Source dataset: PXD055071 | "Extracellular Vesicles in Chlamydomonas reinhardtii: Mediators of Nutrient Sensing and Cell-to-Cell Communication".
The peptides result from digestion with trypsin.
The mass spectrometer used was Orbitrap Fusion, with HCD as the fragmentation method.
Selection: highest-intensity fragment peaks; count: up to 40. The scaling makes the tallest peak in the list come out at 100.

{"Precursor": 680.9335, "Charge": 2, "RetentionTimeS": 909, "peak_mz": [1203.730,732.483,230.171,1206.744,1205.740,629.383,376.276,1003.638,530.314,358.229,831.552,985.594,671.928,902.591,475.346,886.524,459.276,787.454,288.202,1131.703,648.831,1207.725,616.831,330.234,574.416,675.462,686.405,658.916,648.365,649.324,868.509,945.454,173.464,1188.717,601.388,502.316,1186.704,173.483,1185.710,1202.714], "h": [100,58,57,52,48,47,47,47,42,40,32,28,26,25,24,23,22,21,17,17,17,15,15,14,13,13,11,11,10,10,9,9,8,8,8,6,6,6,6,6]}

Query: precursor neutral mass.
Applying (m/z − 1.00728) × 2 yields 1359.852 Da.

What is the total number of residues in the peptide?
Residue count: 9.

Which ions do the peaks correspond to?
376.276 y1 +K(tmt) | 475.346 y2 +V | 574.416 y3 +V | 675.462 y4 +T | 732.483 y5 +G | 831.552 y6 +V | 902.591 y7 +A | 1003.638 y8 +T | 502.316 y8²⁺ | 358.229 b1 +(tmt)-Q | 459.276 b2 +T | 530.314 b3 +A | 629.383 b4 +V | 686.405 b5 +G | 787.454 b6 +T | 886.524 b7 +V | 985.594 b8 +V | 868.509 b7-H2O | 330.234 a1 | 601.388 a4 | 671.928 prec-H2O²⁺ | 230.171 cleaved tag

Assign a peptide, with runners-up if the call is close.
(tmt)-QTAVGTVVK(tmt) (0.99)